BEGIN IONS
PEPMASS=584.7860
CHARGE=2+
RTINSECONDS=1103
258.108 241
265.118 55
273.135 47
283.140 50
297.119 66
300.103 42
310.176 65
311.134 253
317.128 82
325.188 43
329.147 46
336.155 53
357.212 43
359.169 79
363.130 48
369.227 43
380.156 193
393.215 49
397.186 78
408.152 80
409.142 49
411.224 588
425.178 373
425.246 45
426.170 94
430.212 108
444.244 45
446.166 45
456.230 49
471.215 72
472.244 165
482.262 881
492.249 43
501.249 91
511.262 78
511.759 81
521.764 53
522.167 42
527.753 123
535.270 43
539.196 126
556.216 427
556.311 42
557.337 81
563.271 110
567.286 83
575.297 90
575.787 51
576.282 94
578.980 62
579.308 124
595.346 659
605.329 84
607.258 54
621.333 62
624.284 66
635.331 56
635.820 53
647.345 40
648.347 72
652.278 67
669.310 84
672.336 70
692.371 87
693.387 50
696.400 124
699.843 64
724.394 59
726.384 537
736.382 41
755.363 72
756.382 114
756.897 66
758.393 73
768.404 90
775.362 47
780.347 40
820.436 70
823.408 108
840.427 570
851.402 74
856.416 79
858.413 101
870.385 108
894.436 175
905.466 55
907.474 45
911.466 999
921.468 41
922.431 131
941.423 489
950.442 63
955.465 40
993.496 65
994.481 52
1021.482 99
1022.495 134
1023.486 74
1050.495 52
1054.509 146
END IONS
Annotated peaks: y_3 +YTK 411.224 | y_4 +A 482.262 | y_5 +L 595.346 | y_6 +M 726.384 | y_7 +N 840.427 | y_8 +A 911.466 | y_8 2+ 456.230 | b_2 +EQ 258.108 | b_3 +A 329.147 | y_3-H2O 393.215 | y_7-NH3 823.408 | y_8-NH3 894.436 | y_9-NH3 1022.495 | y_9-H2O 2+ 511.262 | b_3-H2O 311.134 | b_4-H2O 425.178 | b_5-H2O 556.216 | b_6-H2O 669.310 | p-H2O 2+ 575.787 | internal YT 265.118 | internal ANM 317.128 | internal AYT 336.155 | internal ANML 430.212 | y_9-H2O 2+ 13C 511.759
Likeliest peptide: EQANMLAYTK
Estimated confidence: high, 99%
Modifications: none | Precursor error: -1.7 ppm | Protein: Antibiotic biosynthesis protein (MXAN_3488, Q1D6P0) | Residues: 90-99 | Species: Myxococcus xanthus | Residues whose order the peaks leave open: E1-Q2, Y8-K10

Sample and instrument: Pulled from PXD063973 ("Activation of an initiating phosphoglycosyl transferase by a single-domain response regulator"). The origin of the sample is Myxococcus xanthus DK 1622. The digestion used trypsin. Acquired on Orbitrap Exploris 480 with HCD.